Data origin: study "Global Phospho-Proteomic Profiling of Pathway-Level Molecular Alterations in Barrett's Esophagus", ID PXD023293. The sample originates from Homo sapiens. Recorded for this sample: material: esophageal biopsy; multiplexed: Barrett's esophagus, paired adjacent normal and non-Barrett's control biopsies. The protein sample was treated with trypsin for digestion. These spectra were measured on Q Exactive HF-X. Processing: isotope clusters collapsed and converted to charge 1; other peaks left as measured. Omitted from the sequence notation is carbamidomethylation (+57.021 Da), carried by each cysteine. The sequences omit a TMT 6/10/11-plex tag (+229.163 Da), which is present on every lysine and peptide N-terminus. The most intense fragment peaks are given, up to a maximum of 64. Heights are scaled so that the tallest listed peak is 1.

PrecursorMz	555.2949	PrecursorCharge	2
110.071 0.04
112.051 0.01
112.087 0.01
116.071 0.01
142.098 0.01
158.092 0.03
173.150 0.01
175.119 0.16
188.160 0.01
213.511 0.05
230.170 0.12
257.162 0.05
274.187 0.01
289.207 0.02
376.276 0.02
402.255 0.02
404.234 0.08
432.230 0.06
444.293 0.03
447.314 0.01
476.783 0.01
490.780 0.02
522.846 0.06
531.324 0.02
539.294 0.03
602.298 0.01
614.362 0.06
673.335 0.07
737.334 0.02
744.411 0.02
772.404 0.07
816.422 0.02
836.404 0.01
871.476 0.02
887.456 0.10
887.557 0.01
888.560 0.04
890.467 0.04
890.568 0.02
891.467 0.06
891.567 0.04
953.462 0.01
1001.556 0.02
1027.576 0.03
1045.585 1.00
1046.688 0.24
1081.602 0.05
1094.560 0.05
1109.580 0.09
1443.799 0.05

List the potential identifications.
SDM(ox)SAVVR
Conf.: 0.99

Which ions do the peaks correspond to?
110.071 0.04 [unassigned]
112.051 0.01 [unassigned]
112.087 0.01 [imm(R-NH3)]
116.071 0.01 [unassigned]
142.098 0.01 [unassigned]
158.092 0.03 [y1-NH3]
173.150 0.01 [unassigned]
175.119 0.16 [y1]
188.160 0.01 [unassigned]
213.511 0.05 [unassigned]
230.170 0.12 [intact tag]
257.162 0.05 [y2-NH3]
274.187 0.01 [y2]
289.207 0.02 [a1]
376.276 0.02 [unassigned]
402.255 0.02 [unassigned]
404.234 0.08 [a2]
432.230 0.06 [b2]
444.293 0.03 [y4]
447.314 0.01 [unassigned]
476.783 0.01 [unassigned]
490.780 0.02 [unassigned]
522.846 0.06 [unassigned]
531.324 0.02 [y5]
539.294 0.03 [unassigned]
602.298 0.01 [b4-CH4SO]
614.362 0.06 [y6-CH4SO]
673.335 0.07 [b5-CH4SO]
737.334 0.02 [b5]
744.411 0.02 [unassigned]
772.404 0.07 [b6-CH4SO]
816.422 0.02 [unassigned]
836.404 0.01 [b6]
871.476 0.02 [b7-CH4SO]
887.456 0.10 [unassigned]
887.557 0.01 [unassigned]
888.560 0.04 [unassigned]
890.467 0.04 [unassigned]
890.568 0.02 [unassigned]
891.467 0.06 [unassigned]
891.567 0.04 [unassigned]
953.462 0.01 [unassigned]
1001.556 0.02 [unassigned]
1027.576 0.03 [unassigned]
1045.585 1.00 [unassigned]
1046.688 0.24 [unassigned]
1081.602 0.05 [unassigned]
1094.560 0.05 [unassigned]
1109.580 0.09 [precursor]
1443.799 0.05 [unassigned]

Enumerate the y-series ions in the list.
y1, y2, y4 and y5.

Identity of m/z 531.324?
The ion observed at m/z 531.324 is y5. It represents the last 5 residues (SAVVR), charge 1+.

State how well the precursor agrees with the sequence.
Theory gives m/z 555.2948; the error is then +0.3 ppm.